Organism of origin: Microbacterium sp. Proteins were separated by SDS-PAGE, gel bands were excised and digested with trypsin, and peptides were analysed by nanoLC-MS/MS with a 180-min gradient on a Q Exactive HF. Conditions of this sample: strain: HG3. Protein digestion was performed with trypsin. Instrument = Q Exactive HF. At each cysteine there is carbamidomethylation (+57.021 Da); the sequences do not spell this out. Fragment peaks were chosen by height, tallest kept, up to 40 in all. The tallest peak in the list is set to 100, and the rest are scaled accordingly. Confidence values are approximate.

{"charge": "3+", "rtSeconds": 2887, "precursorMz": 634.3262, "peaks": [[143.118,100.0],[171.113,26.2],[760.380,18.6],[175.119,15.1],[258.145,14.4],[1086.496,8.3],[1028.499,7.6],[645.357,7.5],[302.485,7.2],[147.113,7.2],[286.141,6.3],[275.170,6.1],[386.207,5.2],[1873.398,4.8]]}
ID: AVDALREDGTLDELQQK 0.90
Mods: none
Chemical formula: C79H133N23O31
Monoisotopic mass: 1899.9538 Da
Error: +1.6 ppm
Backbone bonds with an ion: 7 of 16
From protein: Amino acid ABC transporter substrate-binding protein (DC432_12475, A0A2T7W9W0)
Protein positions: 270-286
Neutral mass: 1899.957 Da
Order taken from the database: A1-V2, A4-T10, E13-Q15
Assignments:
ion	m/z
a2	143.118
b2	171.113
y6	760.380
a3	258.145
b10	1028.499
y5	645.357
y1	147.113
b3	286.141
y2	275.170
y3-NH3	386.207